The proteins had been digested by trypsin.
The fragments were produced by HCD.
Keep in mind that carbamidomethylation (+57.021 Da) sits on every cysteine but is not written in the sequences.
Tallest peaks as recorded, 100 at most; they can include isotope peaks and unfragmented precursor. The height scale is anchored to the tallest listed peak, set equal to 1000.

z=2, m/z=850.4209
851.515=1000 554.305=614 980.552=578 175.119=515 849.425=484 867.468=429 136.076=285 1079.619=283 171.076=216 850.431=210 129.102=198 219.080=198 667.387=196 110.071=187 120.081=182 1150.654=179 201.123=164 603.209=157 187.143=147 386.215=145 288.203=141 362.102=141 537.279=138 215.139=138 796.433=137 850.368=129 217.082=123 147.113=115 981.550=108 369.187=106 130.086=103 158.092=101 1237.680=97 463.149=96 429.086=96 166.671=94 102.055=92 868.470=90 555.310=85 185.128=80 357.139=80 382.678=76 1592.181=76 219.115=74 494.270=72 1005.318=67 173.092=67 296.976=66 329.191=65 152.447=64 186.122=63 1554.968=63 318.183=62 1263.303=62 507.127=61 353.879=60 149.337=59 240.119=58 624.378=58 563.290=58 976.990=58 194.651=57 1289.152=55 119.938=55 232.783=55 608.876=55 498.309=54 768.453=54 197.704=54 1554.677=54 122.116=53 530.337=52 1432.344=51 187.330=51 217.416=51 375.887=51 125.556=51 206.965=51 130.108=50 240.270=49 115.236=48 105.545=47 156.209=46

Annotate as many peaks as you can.
102.055: imm(E), 158.092: y1-NH3, 175.119: y1, 185.128: internal-LA, 217.082: internal-DT, 219.080: a2, 329.191: y3, 362.102: b3, 369.187: y4-NH3, 386.215: y4, 463.149: b4, 537.279: y6-NH3, 554.305: y6, 555.310: y6 isotope, 603.209: b6-H2O, 667.387: y7, 796.433: y8, 867.468: y9, 868.470: y9 isotope, 980.552: y10, 981.550: y10 isotope, 1079.619: y11, 1150.654: y12, 1237.680: y13

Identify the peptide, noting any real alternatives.
N(deam)MDTSAVLAEIPAGPGR
Match probability: 99%

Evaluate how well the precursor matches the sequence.
Calc. m/z 850.4196, error +1.5 ppm.

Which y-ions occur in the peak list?
y1, y3, y4, y6, y7, y8, y9, y10, y11, y12 and y13.